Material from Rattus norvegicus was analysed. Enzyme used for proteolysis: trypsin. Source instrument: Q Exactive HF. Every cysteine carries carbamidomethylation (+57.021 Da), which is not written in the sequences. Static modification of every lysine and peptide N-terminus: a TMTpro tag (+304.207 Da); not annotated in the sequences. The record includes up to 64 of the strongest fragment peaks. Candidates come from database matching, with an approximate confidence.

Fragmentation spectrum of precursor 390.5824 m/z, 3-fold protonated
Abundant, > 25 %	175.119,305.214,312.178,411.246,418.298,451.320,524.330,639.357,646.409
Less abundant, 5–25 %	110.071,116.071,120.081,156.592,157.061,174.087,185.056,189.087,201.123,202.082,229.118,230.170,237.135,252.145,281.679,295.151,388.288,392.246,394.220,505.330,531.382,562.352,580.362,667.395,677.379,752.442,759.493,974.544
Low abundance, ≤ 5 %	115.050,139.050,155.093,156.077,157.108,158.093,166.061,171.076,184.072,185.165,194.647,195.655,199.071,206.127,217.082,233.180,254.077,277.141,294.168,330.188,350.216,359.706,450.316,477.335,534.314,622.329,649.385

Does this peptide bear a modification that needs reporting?
Modifications to report: none.

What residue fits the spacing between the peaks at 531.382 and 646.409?
Delta = 115.027; match: aspartate (D) (residue mass 115.027).

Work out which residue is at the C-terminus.
R (arginine).

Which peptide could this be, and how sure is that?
{"LLDIVHR": "confident"}

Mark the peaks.
418.298  b1
646.409  b3
411.246  y3
175.119  y1
312.178  y2
639.357  y5
305.214  tag ion
524.330  y4
110.071  immonium H
531.382  b2
295.151  y2-NH3
201.123  int. LD-CO
156.592  y2++
752.442  y6
237.135  int. VH
759.493  b4
394.220  y3-NH3
229.118  int. LD
158.093  y1-NH3
294.168  y2-H2O
622.329  y5-NH3
206.127  y3++
157.108  y1-H2O
350.216  int. IVH